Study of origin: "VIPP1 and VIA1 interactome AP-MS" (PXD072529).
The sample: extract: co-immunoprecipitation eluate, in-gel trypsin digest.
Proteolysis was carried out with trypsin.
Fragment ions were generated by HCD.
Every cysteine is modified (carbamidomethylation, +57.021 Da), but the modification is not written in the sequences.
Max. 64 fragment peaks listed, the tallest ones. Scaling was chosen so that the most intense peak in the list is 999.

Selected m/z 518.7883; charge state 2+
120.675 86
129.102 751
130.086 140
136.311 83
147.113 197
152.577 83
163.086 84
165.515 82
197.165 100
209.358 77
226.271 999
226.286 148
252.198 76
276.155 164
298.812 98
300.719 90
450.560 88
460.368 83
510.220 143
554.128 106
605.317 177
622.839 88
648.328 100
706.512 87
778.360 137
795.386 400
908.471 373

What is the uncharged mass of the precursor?
Neutral mass = 2 × (m/z − 1.00728) = 1035.562 Da.

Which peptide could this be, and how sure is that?
KLW(+3.99)SELEK, probable

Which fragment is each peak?
147.113 [y1 +K], 276.155 [y2 +E], 605.317 [y5 +SEL], 795.386 [y6 +W(+3.99)], 908.471 [y7 +L], 648.328 [b5], 129.102 [y1-H2O], 130.086 [y1-NH3], 778.360 [y6-NH3]